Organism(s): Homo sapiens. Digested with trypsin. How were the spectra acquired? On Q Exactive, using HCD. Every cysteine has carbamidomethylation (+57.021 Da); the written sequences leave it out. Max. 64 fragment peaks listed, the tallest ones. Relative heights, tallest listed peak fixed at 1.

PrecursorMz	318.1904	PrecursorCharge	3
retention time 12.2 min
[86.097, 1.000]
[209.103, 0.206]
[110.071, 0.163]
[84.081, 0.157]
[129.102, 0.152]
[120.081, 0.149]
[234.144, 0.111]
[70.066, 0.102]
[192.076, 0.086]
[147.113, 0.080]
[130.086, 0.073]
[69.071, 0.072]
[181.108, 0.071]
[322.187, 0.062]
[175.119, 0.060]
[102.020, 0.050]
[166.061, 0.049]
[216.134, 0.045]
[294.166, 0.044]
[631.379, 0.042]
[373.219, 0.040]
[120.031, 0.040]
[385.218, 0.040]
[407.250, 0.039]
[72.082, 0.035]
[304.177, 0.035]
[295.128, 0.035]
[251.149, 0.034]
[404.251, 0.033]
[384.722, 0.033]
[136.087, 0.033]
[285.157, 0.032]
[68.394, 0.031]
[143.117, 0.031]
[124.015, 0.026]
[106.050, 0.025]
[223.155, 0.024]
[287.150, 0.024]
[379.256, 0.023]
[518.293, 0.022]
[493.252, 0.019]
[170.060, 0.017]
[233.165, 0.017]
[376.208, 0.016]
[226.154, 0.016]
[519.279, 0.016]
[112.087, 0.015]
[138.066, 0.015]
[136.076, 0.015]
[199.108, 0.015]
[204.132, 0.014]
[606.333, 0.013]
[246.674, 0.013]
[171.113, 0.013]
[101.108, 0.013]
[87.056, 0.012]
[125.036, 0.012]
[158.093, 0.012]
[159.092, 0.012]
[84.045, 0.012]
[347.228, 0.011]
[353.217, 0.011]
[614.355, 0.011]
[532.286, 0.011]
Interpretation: IAHLNGLSK
Confidence: firm, 99%
Molecular formula: C42H73N13O12; Calculated monoisotopic mass: 951.5502 Da; Precursor error: -0.8 ppm; Intensity explained: 67%; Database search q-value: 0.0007; From protein: Tumor necrosis factor receptor superfamily member 14 (TNFRSF14, Q92956); Location: 84-92; Taxon: Homo sapiens; Precursor neutral mass: 951.549 Da; Termini: one end was not made by the enzyme; Stretches of unproven order: I1-A2
Interpreted peaks: 84.081 (Imm-K-NH3) | 86.097 (Imm-L/I) | 87.056 (Imm-N) | 101.108 (Imm-K) | 110.071 (Imm-H) | 129.102 (y1-H2O) | 130.086 (y1-NH3) | 143.117 (internal GL-CO) | 147.113 (y1) | 171.113 (internal GL) | 181.108 (internal AH-CO) | 209.103 (internal AH) | 216.134 (y2-H2O) | 223.155 (internal HL-CO) | 234.144 (y2) | 251.149 (internal HL) | 285.157 (internal LNG) | 304.177 (b3-H2O) | 322.187 (b3) | 347.228 (y3) | 376.208 (y7-NH3^2+) | 384.722 (y7^2+) | 404.251 (y4) | 518.293 (y5) | 532.286 (b5-NH3) | 606.333 (b6) | 614.355 (y6-NH3) | 631.379 (y6)